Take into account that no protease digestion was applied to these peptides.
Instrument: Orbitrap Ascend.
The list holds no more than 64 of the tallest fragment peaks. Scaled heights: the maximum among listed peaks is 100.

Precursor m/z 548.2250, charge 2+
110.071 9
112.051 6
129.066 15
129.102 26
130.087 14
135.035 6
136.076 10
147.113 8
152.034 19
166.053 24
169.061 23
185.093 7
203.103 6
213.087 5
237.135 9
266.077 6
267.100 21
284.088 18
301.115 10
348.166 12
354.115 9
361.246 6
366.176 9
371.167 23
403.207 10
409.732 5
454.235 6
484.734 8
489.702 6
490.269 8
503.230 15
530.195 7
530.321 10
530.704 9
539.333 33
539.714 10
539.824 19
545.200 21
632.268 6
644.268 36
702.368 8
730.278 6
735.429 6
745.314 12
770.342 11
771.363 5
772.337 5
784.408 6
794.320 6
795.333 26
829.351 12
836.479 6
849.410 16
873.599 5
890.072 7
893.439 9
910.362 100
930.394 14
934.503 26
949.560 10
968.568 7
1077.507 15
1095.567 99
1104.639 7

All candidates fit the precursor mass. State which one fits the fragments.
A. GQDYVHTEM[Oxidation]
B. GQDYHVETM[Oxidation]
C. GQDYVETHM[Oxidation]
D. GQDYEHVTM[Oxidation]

D, namely GQDYEHVTM[Oxidation].

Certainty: 0.99
Peak assignments:
ion	m/z
imm. H	110.07
imm. Y	136.08
y1	166.05
b2-NH3	169.06
y2-CH4SO	203.10
y2	267.10
b3-NH3	284.09
b3	301.12
y3-H2O	348.17
y3	366.18
y4	503.23
precursor-NH3^2	539.71
int. DYEH	545.20
y5	632.27
b6	730.28
y6	795.33
b7	829.35
y7	910.36
b8	930.39